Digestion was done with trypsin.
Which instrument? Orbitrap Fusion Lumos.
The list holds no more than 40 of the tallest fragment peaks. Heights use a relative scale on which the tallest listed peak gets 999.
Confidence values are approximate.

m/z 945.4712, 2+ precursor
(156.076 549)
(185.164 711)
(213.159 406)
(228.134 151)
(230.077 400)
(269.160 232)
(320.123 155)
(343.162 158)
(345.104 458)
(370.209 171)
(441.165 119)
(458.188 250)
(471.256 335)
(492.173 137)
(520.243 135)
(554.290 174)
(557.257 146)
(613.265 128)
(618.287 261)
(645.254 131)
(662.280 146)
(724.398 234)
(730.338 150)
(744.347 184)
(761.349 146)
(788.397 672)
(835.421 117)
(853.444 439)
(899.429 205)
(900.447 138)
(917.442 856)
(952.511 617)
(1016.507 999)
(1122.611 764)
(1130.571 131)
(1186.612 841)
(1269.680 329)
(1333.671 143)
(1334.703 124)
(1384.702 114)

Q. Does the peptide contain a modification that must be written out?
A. Yes. Mods: oxidation on M13.

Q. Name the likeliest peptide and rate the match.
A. VLNDDFGLVEGLM(ox)TTIH, probability 99%

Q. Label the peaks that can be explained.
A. 156.076 y1, 185.164 a2, 213.159 b2, 228.134 internal LN, 230.077 internal ND, 269.160 y2, 320.123 internal DFG, 343.162 internal LND, 345.104 internal NDD, 370.209 y3, 458.188 internal LNDD, 471.256 y4, 492.173 internal NDDF, 554.290 y5-CH4SO, 557.257 b5, 618.287 y5, 724.398 y7-CH4SO, 761.349 b7, 788.397 y7, 853.444 y8-CH4SO, 899.429 y8-H2O, 917.442 y8, 952.511 y9-CH4SO, 1016.507 y9, 1122.611 y11-CH4SO, 1186.612 y11, 1269.680 y12-CH4SO, 1333.671 y12, 1384.702 y13-CH4SO